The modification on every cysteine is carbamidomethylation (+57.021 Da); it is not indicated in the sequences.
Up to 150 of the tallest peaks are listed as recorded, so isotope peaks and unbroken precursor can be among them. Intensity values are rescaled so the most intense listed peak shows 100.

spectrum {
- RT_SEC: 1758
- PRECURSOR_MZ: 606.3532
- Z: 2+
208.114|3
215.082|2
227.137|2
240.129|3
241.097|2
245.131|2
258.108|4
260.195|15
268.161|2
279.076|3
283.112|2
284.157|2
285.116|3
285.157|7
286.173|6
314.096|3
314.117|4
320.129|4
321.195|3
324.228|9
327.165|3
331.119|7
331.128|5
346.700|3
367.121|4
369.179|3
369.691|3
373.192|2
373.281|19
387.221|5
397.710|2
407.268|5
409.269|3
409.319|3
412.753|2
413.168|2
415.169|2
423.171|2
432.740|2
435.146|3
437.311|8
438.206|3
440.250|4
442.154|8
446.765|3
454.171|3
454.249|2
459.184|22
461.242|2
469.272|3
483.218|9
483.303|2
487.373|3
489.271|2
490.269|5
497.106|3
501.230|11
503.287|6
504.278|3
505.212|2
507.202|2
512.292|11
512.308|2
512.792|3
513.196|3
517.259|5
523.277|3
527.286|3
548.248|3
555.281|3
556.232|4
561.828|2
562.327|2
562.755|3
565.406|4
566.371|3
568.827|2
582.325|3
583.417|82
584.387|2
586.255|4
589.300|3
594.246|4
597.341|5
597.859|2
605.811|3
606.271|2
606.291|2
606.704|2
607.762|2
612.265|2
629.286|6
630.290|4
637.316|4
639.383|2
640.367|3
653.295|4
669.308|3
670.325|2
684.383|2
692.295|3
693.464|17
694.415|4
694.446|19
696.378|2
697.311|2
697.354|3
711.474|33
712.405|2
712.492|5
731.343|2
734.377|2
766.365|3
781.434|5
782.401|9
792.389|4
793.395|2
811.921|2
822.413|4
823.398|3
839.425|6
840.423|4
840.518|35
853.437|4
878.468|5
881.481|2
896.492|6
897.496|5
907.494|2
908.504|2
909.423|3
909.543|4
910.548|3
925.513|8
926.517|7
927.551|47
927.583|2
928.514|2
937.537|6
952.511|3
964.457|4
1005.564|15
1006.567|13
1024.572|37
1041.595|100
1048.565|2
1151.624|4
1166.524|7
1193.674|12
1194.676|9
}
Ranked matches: {"AVNSEQPIIIK": "very high"}
Modified residues: none | Mass error: -0.2 ppm | Cleavages seen: 7 of 10 | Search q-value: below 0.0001 | Precursor neutral mass: 1210.692 Da | Order not fixed by the main ion series: A1-V2, P7-I8, I10-K11
Ion assignments: [(258.11, "int. EQ"), (260.20, "y2+"), (285.16, "b3+"), (324.23, "int. PII"), (373.28, "y3+"), (437.31, "int. PIII"), (459.18, "int. NSEQ"), (483.22, "b5-H2O+"), (501.23, "b5+"), (512.29, "y9-H2O++"), (512.79, "y9-H2O++ isotope"), (561.83, "y10-H2O++"), (562.33, "y10-H2O++ isotope"), (583.42, "y5+"), (597.34, "precursor-H2O++"), (612.27, "b6-NH3+"), (629.29, "b6+"), (630.29, "b6+ isotope"), (694.45, "y6-NH3+"), (711.47, "y6+"), (839.43, "b8+"), (840.42, "b8+ isotope"), (840.52, "y7+"), (909.54, "y8-H2O+"), (910.55, "y8-H2O+ isotope"), (927.55, "y8+"), (952.51, "b9+"), (1024.57, "y9-NH3+"), (1041.60, "y9+"), (1048.57, "b10-NH3+")]

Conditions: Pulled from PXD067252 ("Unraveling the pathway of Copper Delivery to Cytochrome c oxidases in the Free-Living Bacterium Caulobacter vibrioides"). Sampled organism(s): Caulobacter vibrioides NA1000. Recorded for this sample: strain: NA1000; material: whole cells. The protease here was trypsin. The mass spectrometer used for acquisition was timsTOF Pro.